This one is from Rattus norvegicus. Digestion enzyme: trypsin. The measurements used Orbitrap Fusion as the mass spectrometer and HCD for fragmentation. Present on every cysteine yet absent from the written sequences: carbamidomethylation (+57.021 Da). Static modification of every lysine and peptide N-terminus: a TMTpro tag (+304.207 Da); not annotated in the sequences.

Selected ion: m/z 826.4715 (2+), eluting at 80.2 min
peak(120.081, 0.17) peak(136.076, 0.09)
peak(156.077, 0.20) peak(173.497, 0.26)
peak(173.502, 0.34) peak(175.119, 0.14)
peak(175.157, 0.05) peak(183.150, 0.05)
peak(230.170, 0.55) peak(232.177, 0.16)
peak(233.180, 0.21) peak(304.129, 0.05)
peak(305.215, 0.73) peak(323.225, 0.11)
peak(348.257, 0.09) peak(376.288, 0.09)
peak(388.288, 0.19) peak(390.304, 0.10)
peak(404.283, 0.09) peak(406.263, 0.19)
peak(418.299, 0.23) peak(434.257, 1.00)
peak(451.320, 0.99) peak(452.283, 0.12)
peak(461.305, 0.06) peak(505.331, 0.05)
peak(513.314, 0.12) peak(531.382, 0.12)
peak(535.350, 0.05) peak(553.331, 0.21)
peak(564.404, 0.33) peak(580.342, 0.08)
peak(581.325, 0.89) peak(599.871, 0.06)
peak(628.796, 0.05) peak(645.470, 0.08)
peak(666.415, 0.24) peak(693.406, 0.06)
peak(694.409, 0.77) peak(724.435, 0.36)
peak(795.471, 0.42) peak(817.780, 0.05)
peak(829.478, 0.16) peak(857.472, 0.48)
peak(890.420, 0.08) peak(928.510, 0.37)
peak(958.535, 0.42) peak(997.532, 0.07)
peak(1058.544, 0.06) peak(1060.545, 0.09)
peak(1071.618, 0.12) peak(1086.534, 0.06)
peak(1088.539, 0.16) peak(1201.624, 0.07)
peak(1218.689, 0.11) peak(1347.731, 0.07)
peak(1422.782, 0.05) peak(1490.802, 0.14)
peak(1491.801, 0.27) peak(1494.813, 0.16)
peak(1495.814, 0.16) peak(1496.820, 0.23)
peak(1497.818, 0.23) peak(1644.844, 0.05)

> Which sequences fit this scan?
EFIYACLK
Chance of being right: 0.99

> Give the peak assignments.
y1 = 451.320, y2 = 564.404, y3 = 724.435, y4 = 795.471, y5 = 958.535, y6 = 1071.618, y7 = 1218.689, b1 = 434.257, b2 = 581.325, b3 = 694.409, b4 = 857.472, b5 = 928.510, b6 = 1088.539, b7 = 1201.624, a1 = 406.263, a2 = 553.331, a3 = 666.415, a4 = 829.478, a6 = 1060.545, immonium F = 120.081, immonium Y = 136.076, tag ion = 305.215

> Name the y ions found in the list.
y1, y2, y3, y4, y5, y6 and y7.

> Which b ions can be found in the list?
b1, b2, b3, b4, b5, b6 and b7.

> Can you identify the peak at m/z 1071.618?
At m/z 1071.618: y6, corresponding to the last 6 residues (IYACLK), charge 1+.